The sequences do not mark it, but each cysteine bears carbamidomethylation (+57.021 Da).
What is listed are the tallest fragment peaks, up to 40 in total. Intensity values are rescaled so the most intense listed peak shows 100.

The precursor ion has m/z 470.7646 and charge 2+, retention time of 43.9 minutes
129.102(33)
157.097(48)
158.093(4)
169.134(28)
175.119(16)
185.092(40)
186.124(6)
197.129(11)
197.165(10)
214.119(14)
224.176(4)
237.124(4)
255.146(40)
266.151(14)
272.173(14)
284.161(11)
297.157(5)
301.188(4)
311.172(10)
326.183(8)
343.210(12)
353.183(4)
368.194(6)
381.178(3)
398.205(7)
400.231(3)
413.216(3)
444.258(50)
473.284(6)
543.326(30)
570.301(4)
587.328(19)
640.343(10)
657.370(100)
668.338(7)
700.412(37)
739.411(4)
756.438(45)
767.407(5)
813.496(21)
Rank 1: SPVNVTAPR 0.99
Modified residues: none
Error: +0.9 ppm
Backbone bonds with an ion: 7 of 8
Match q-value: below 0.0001
Protein's organism: Fusobacterium nucleatum
Precursor neutral mass: 939.515 Da
Assignments: [(657.370, "y6"), (444.258, "y4"), (157.097, "a2"), (756.438, "y7"), (255.146, "y2-NH3"), (185.092, "b2"), (543.326, "y5"), (169.134, "PV-CO internal"), (175.119, "y1"), (266.151, "b3-H2O"), (272.173, "y2"), (214.119, "y4-NH3++"), (343.210, "y3"), (197.129, "PV internal"), (284.161, "b3"), (311.172, "PVN internal"), (640.343, "y6-NH3"), (326.183, "y3-NH3"), (398.205, "b4"), (158.093, "y1-NH3"), (739.411, "y7-NH3"), (381.178, "b4-NH3")]

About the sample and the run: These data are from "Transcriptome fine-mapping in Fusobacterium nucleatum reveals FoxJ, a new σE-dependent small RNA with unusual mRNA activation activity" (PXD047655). The sample originates from Fusobacterium nucleatum subsp. nucleatum ATCC 23726. Experimental condition: strain: ATCC 23726; material: cells; genome: NZ_CP028109.1. The digesting enzyme was trypsin. MS instrument: Orbitrap Fusion | fragmentation: HCD.